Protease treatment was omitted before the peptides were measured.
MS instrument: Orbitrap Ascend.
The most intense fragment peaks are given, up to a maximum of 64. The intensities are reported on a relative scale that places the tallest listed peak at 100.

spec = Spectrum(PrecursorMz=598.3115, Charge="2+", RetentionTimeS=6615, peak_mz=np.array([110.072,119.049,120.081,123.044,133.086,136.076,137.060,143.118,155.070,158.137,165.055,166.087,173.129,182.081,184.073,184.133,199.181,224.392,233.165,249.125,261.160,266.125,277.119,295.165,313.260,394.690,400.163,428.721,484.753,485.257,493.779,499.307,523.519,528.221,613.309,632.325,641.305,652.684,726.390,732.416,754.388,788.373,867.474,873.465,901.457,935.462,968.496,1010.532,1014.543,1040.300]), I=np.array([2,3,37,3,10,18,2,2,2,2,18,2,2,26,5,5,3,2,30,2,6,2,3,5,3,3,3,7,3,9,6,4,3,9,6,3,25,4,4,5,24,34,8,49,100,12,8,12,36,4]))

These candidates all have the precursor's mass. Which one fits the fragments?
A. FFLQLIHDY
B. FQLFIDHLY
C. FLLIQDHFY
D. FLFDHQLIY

D, that is, FLFDHQLIY.

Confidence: probable
Peaks accounted for: imm. H 110.072, imm. F 120.081, imm. Y 136.076, y1 182.081, a2 233.165, b2 261.160, int(HQ) 266.125, y2 295.165, b6++ 394.690, int(FDH) 400.163, int(FDHQ) 528.221, b6 788.373, a7 873.465, b7 901.457, y7 935.462, b8 1014.543